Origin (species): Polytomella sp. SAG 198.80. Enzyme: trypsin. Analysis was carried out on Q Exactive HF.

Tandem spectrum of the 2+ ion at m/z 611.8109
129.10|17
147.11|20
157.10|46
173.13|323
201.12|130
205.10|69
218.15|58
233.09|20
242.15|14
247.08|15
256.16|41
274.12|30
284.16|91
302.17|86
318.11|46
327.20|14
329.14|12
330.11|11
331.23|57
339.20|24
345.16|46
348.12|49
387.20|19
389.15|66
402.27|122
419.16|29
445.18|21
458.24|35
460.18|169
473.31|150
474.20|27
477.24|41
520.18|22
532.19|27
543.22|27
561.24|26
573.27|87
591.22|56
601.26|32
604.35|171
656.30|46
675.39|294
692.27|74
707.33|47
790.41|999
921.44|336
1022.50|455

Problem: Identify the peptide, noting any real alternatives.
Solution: SLTMDAMAALAK
Probability: 99%

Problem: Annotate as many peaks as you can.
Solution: 147.11 = y1; 218.15 = y2; 331.23 = y3; 402.27 = y4; 473.31 = y5; 604.35 = y6; 675.39 = y7; 790.41 = y8; 1022.50 = y10; 201.12 = b2; 302.17 = b3; 129.10 = y1-H2O; 284.16 = b3-H2O; 601.26 = b6-H2O; 173.13 = a2; 205.10 = internal-TM-CO; 233.09 = internal-TM; 247.08 = internal-MD; 256.16 = internal-AAL; 274.12 = internal-AMA; 318.11 = internal-MDA; 327.20 = internal-AALA; 330.11 = internal-TMD-H2O; 345.16 = internal-AMAA; 348.12 = internal-TMD; 387.20 = internal-MAAL; 389.15 = internal-DAMA; 419.16 = internal-TMDA

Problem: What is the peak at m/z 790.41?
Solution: The ion y8 gives the peak at m/z 790.41; it corresponds to the last 8 residues (DAMAALAK), charge 1+.